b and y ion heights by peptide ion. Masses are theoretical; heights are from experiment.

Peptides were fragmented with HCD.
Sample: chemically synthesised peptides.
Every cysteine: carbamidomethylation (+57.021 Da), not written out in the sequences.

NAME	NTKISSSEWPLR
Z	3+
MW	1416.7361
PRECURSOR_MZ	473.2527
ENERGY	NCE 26
m/z	relative abundance %	annotation
175.119	9	y1
193.132	17	y3^2
216.098	4	b2
286.171	10	y4^2
288.203	6	y2
350.692	2	y5^2
385.256	100	y3
424.211	1	b8^2
457.277	4	b4
544.309	3	b5
571.335	50	y4
601.830	4	y10^2
631.341	4	b6
652.354	8	y11^2
700.378	14	y5
718.373	5	b7
787.410	3	y6
847.416	23	b8
874.442	1	y7
961.474	2	y8
1033.495	1	b9
END

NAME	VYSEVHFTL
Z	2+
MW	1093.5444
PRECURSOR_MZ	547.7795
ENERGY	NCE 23
m/z	relative abundance %	annotation
132.102	5	y1
233.150	3	y2
263.139	34	b2
350.171	3	b3
416.714	1	y7^2
431.708	2	b7^2
479.214	1	b4
482.232	6	b8^2
498.245	5	y8^2
517.277	6	y4
578.282	1	b5
616.345	6	y5
715.341	1	b6
745.388	5	y6
832.420	100	y7
862.409	3	b7
963.457	6	b8
995.483	22	y8
END

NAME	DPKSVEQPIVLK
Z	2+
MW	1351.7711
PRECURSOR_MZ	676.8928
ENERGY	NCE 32
m/z	relative abundance %	annotation
147.113	16	y1
213.087	7	b2
260.197	20	y2
341.182	7	b3
359.265	10	y3
392.695	3	b7^2
428.214	4	b4
441.222	6	b8^2
497.764	2	b9^2
527.282	6	b5
569.402	18	y5
570.853	23	y10^2
619.379	100	y11^2
656.325	2	b6
697.461	5	y6
784.384	10	b7
826.503	14	y7
925.572	12	y8
1012.604	51	y9
1093.589	3	b10
1140.699	5	y10
END

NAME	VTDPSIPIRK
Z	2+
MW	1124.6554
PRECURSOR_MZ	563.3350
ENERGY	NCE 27
m/z	relative abundance %	annotation
147.113	7	y1
201.123	16	b2
303.214	2	y2
316.150	10	b3
357.237	2	y6^2
405.763	100	y7^2
416.298	2	y3
463.277	36	y8^2
500.235	2	b5
513.351	52	y4
513.801	24	y9^2
613.319	6	b6
626.435	7	y5
713.467	11	y6
810.520	83	y7
925.547	33	y8
1026.594	9	y9
END

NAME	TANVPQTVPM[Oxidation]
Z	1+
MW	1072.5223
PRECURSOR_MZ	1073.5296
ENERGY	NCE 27
m/z	relative abundance %	annotation
166.053	3	y1
263.106	41	y2
287.135	12	b3
362.174	6	y3
386.203	16	b4
463.222	2	y4
483.256	3	b5
611.315	6	b6
688.333	52	y6
712.362	33	b7
787.402	2	y7
811.431	100	b8
908.484	5	b9
END

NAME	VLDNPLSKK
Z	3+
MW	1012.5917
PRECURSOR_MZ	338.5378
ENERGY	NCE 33
m/z	relative abundance %	annotation
147.113	29	y1
213.160	23	b2
275.208	24	y2
286.692	23	y5^2
328.187	14	b3
343.713	4	y6^2
362.240	78	y3
401.227	1	y7^2
442.230	16	b4
457.769	3	y8^2
475.324	30	y4
539.282	2	b5
572.377	100	y5
652.366	2	b6
686.420	19	y6
801.446	27	y7
END

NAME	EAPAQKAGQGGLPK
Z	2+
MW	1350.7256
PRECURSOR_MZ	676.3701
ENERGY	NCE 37
m/z	relative abundance %	annotation
147.113	14	y1
201.087	8	b2
244.166	100	y2
298.140	3	b3
357.250	3	y3
369.177	2	b4
414.271	2	y4
428.256	3	y9^2
471.293	7	y5
492.285	2	y10^2
527.804	5	y11^2
576.330	33	y12^2
599.351	2	y6
611.849	4	y13^2
656.373	19	y7
696.367	2	b7
727.410	31	y8
855.505	22	y9
983.563	7	y10
1054.600	8	y11
1108.575	2	b12
1151.653	6	y12
END